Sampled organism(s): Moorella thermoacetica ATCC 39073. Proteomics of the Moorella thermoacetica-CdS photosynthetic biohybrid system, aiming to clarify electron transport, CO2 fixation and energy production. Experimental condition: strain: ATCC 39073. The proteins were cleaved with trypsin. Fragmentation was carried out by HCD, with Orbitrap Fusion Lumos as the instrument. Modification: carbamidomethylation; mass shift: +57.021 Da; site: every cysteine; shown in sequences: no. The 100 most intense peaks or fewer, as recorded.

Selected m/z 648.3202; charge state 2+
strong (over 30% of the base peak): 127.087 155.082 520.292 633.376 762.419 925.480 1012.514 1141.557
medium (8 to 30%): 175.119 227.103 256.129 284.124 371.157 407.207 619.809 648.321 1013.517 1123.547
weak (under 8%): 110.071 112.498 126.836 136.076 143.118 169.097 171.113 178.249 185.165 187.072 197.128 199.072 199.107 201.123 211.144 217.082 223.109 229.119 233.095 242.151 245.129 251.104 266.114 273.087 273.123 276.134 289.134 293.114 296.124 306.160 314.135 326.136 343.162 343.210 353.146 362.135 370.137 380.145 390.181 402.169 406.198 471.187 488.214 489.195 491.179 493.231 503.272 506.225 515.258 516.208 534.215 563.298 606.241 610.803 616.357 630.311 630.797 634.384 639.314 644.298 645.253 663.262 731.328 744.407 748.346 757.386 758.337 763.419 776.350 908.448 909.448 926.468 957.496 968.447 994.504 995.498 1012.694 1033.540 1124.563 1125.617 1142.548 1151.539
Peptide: GPESYEIITMR
Certainty: very strong, 99%
Formula: C56H90N14O19S; Calculated mass: 1294.6227 Da; Matched intensity: 88%; Cleavages seen: 10 of 10; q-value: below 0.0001; Neutral mass: 1294.626 Da; Residues whose order the peaks leave open: none
Peak labels: 127.087 a2, 136.076 Imm-Y, 155.082 b2, 175.119 y1, 199.072 internal ES-H2O, 199.107 internal PE-CO, 217.082 internal ES, 223.109 internal SY-CO, 227.103 internal PE, 233.095 internal TM, 251.104 internal SY, 256.129 a3, 266.114 b3-H2O, 284.124 b3, 289.134 y2-NH3, 293.114 internal YE, 296.124 internal PES-H2O, 306.160 y2, 314.135 internal PES, 343.162 a4, 353.146 b4-H2O, 362.135 internal ESY-H2O, 371.157 b4, 380.145 internal ESY, 390.181 y3-NH3, 406.198 internal YEI, 407.207 y3, 493.231 internal SYEI, 506.225 a5, 516.208 b5-H2O, 520.292 y4, 534.215 b5, 606.241 internal PESYE, 610.803 y10-H2O^2, 619.809 y10^2, 633.376 y5, 634.384 y5 isotope, 639.314 p-H2O^2, 645.253 b6-H2O, 648.321 p^2, 663.262 b6, 744.407 y6-H2O, 758.337 b7-H2O, 762.419 y6, 763.419 y6 isotope, 776.350 b7, 908.448 y7-NH3, 909.448 y7-NH3 isotope, 925.480 y7, 994.504 y8-H2O, 1012.514 y8, 1013.517 y8 isotope, 1123.547 y9-H2O, 1141.557 y9